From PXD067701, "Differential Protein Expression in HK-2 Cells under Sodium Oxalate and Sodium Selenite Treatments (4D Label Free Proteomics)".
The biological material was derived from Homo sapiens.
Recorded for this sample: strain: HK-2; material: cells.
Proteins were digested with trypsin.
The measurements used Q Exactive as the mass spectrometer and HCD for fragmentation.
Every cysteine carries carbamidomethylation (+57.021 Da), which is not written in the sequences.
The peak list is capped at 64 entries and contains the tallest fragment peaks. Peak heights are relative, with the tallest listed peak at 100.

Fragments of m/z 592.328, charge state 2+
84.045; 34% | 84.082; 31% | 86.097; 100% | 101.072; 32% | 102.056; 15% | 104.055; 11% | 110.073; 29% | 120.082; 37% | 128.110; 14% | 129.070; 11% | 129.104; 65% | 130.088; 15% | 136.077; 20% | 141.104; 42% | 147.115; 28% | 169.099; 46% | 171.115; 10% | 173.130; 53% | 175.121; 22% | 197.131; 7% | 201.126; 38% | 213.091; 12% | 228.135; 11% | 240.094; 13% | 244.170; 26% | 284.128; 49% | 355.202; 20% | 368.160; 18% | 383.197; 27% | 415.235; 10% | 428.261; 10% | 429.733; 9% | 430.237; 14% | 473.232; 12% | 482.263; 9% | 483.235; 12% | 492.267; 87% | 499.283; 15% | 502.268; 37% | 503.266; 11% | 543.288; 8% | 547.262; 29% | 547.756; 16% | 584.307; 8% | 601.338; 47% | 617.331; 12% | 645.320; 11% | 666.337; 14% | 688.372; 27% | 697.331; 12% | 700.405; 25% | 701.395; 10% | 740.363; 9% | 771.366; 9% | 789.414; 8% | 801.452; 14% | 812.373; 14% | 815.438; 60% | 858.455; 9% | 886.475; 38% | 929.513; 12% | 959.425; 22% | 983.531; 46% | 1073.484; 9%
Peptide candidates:
* VTPADVVSGNPK | 99%
Modifications: none
Calculated monoisotopic mass: 1182.6245 Da
Explained intensity: 45%
Bond coverage: 9 of 11
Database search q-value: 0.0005
Precursor neutral mass: 1182.641 Da
Order not fixed by the main ion series: V1-T2, G9-N10
Ions assigned:
84.082 imm. K-17
129.104 y1-18
130.088 y1-17
147.115 y1
173.130 a2
201.126 b2
244.170 y2
284.128 internal PAD
383.197 internal PADV
415.235 y4
492.267 y10(2+)
502.268 y5
584.307 y6-17
601.338 y6
700.405 y7
815.438 y8
886.475 y9
983.531 y10